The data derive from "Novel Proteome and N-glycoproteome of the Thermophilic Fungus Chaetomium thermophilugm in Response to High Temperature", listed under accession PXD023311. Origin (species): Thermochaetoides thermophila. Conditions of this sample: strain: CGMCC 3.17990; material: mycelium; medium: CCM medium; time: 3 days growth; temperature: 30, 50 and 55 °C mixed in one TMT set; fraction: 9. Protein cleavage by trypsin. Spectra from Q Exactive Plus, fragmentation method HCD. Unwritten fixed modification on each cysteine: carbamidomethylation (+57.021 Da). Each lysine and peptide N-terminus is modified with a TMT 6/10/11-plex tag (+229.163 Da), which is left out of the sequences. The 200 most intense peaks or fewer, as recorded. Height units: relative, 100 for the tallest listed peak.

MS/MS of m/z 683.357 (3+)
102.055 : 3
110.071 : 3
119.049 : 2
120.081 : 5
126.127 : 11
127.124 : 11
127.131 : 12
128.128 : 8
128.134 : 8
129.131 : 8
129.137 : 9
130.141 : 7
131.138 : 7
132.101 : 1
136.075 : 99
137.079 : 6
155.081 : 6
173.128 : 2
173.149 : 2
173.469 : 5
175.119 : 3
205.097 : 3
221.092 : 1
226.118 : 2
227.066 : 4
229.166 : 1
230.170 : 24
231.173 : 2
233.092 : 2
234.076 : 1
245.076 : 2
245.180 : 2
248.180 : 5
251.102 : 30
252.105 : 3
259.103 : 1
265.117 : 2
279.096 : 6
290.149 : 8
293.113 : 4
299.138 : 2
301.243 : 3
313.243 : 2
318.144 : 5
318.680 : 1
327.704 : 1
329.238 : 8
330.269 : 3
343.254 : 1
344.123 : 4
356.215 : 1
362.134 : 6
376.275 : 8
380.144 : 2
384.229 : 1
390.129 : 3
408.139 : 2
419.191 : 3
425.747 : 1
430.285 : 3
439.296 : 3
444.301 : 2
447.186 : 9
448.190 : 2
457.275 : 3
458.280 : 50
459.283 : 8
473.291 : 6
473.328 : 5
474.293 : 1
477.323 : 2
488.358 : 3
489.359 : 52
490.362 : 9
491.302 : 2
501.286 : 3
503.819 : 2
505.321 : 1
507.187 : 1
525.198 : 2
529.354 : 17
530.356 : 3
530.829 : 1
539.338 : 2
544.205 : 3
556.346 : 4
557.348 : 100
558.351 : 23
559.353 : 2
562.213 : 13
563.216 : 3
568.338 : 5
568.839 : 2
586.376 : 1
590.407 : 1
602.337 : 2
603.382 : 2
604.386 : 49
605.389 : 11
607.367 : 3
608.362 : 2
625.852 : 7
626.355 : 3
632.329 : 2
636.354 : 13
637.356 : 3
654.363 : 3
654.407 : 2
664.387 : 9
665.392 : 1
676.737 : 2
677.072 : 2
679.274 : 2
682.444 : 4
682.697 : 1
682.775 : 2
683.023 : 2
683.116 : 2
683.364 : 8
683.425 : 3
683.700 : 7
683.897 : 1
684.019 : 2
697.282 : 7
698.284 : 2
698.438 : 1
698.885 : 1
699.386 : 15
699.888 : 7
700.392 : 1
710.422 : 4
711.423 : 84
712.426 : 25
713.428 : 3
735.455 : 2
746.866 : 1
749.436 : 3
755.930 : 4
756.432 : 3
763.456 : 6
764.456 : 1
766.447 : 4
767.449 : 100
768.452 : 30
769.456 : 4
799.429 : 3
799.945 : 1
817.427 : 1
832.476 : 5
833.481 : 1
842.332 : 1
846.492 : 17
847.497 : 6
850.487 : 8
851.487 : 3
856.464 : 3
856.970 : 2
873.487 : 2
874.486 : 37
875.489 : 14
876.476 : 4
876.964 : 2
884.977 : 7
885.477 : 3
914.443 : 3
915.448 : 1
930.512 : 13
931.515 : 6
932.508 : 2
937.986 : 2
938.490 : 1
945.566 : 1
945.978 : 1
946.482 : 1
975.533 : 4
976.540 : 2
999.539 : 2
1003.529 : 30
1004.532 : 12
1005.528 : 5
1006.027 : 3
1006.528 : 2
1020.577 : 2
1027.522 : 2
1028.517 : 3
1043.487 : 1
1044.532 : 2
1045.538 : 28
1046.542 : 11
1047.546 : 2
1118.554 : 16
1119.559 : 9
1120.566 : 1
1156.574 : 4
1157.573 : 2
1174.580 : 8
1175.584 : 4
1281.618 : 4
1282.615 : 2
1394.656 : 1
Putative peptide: VEVPGYEN[Deamidated]YYDKL (almost certain)
Formula: C90[13C]8H144N16[15N]2O29
Intensity explained: 79%
Cleavages seen: 12 of 12
Source protein: Elongation factor 2 (CTHT_0033570, G0S5T7)
Assignments: y1 (132.101) | y2 (489.359) | y2++ (245.180) | y3 (604.386) | y4 (767.449) | y4++ (384.229) | y5 (930.512) | y6 (1045.538) | y7 (1174.580) | y9 (1394.656) | b1 (329.238) | b2 (458.280) | b3 (557.348) | b4 (654.407) | b5 (711.423) | b6 (874.486) | b7 (1003.529) | b8 (1118.554) | b9 (1281.618) | y3-H2O (586.376) | y4-H2O (749.436) | y6-H2O (1027.522) | y6-NH3 (1028.517) | y7-H2O (1156.574) | b3-H2O (539.338) | a1 (301.243) | a2 (430.285) | a3 (529.354) | a5 (683.425) | a6 (846.492) | a7 (975.533) | internal PG (155.081) | internal GY (221.092) | internal EN[Deamidated]-H2O (227.066) | internal EN[Deamidated] (245.076) | internal N[Deamidated]Y-CO (251.102) | internal YE-CO (265.117) | internal N[Deamidated]Y (279.096) | internal YE (293.113) | internal PGY (318.144) | internal YEN[Deamidated]-H2O (390.129) | internal YEN[Deamidated] (408.139) | internal PGYE (447.186) | internal DK (473.291) | internal PGYEN[Deamidated] (562.213) | internal YDK (636.354) | imm(E) (102.055) | imm(Y) (136.075) | tag ion (230.170) | reporter ion (126.127) | reporter ion (127.124) | reporter ion (127.131) | reporter ion (128.128) | reporter ion (128.134) | reporter ion (129.131) | reporter ion (129.137) | reporter ion (130.141) | reporter ion (131.138) | imm(Y) isotope (137.079) | tag ion isotope (231.173) | internal N[Deamidated]Y-CO isotope (252.105) | internal PGYE isotope (448.190) | b2 isotope (459.283) | internal DK isotope (474.293) | y2 isotope (490.362) | a3 isotope (530.356) | b3 isotope (558.351) | b3 2nd isotope (559.353) | internal PGYEN[Deamidated] isotope (563.216) | y3 isotope (605.389) | internal YDK isotope (637.356) | b5 isotope (712.426) | b5 2nd isotope (713.428) | y4 isotope (768.452) | y4 2nd isotope (769.456) | a6 isotope (847.497) | b6 isotope (875.489) | y5 isotope (931.515) | a7 isotope (976.540) | b7 isotope (1004.532) | b7 2nd isotope (1005.528) | b7 3rd isotope (1006.528) | y6 isotope (1046.542) | y6 2nd isotope (1047.546) | b8 isotope (1119.559) | b8 2nd isotope (1120.566) | y7-H2O isotope (1157.573) | y7 isotope (1175.584) | b9 isotope (1282.615)